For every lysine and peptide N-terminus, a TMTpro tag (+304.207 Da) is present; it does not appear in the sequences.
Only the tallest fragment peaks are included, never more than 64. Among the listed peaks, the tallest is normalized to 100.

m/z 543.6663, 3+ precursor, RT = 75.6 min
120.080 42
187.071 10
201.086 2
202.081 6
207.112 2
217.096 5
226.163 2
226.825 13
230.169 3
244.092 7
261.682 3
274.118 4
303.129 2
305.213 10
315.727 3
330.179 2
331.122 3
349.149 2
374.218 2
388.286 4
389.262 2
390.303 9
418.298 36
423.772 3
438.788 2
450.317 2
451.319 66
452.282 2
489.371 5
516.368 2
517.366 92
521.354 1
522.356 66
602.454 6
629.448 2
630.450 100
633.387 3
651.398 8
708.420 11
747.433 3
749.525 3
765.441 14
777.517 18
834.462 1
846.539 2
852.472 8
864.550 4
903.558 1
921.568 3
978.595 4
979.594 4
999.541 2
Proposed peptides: {"IVIFSGGEAK": 0.99}
From protein: fructose-bisphosphate aldolase (fba, Q6MKP8) | Measured neutral mass: 1627.977 Da
Marked peaks:
630.450,b3
517.366,b2
451.319,y1
522.356,y2
120.080,F immonium
418.298,b1
777.517,b4
765.441,y5
708.420,y4
187.071,int GE
305.213,whole tag
390.303,a1
651.398,y3
852.472,y6
244.092,int GGE
202.081,int SGG
602.454,a3
489.371,a2
864.550,b5
979.594,b7 13C
978.595,b7
749.525,a4
633.387,y3-H2O
261.682,y2++
331.122,int SGGE
747.433,y5-H2O
921.568,b6
226.163,y1++
201.086,int EA
374.218,y5-H2O++
349.149,int FSGG
999.541,y7
846.539,b5-H2O
834.462,y6-H2O
903.558,b6-H2O

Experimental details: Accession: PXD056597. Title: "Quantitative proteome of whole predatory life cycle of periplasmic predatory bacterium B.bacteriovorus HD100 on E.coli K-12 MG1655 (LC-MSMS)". Organism: Bdellovibrio bacteriovorus HD100. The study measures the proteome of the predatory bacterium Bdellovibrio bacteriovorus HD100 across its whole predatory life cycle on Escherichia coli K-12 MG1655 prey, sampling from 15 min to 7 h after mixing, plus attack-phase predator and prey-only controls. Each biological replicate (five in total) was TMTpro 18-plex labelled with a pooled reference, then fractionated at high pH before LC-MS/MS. Recorded for this sample: strain: HD100 and K-12 MG1655; material: cell pellet; genotype: wild type; medium: Ca/HEPES buffer. Protease used: trypsin. Acquisition instrument: Orbitrap Fusion Lumos.